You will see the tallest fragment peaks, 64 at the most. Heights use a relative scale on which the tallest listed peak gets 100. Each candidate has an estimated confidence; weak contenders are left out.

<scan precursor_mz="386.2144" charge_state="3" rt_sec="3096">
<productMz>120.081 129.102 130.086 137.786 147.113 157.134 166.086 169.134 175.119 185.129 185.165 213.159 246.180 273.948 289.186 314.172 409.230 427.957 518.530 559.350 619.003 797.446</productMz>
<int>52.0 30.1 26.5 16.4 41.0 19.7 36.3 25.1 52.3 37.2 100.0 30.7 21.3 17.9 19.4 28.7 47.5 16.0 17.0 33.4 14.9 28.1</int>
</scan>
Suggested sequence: LVM[Oxidation]LFQPHR
Certainty: good, 95%
Other candidates: none found
Chemical formula: C53H85N15O12S
Calculated monoisotopic mass: 1155.6223 Da
Matched intensity: 44%
Bond coverage: 4 of 8
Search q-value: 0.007
Protein: UDP-N-acetylmuramate--L-alanine ligase (murC, B4F110)
Residues whose order the peaks leave open: L1-V2, L4-Q6, P7-H8
Assigned peaks: a2 = 185.165 | y1 = 175.119 | imm. F = 120.081 | y3 = 409.230 | b2 = 213.159 | y6 = 797.446

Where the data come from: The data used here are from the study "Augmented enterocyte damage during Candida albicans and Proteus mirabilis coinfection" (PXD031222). Organisms in this study: Candida albicans and Proteus mirabilis HI4320. Sample details: strain: HI4320; medium: KBM cell culture medium; treatment: none (unconditioned medium); time: 5 h. Digestion of the proteins employed trypsin. MS used: Q Exactive HF.